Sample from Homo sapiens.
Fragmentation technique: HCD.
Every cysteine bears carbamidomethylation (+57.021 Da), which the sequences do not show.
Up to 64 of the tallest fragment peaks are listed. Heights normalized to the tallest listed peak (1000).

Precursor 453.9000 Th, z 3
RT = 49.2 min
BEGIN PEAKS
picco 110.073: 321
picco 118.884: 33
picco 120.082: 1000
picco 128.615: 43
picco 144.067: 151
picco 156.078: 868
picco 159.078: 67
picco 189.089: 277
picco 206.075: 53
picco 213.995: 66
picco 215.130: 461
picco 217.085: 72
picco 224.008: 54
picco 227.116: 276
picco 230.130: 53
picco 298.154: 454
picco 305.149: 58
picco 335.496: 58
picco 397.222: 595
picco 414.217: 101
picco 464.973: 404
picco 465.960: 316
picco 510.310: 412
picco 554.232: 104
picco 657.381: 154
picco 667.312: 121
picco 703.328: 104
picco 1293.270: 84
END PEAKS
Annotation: 156.078 [y1 +H], 227.116 [y2 +A], 298.154 [y3 +A], 397.222 [y4 +V], 510.310 [y5 +L], 657.381 [y6 +F], 217.085 [b2 +DT], 703.328 [b7], 189.089 [a2], 159.078 [internal TG], 110.073 [imm(H)], 120.082 [imm(F)]
Putative peptide: DTTGTNLFLVAAH [probable, 90%]
Monoisotopic mass: 1358.6830 Da | Precursor error: -3.6 ppm | Backbone bonds with an ion: 7 of 12 | Protein: Stromelysin-1 (MMP3, P08254)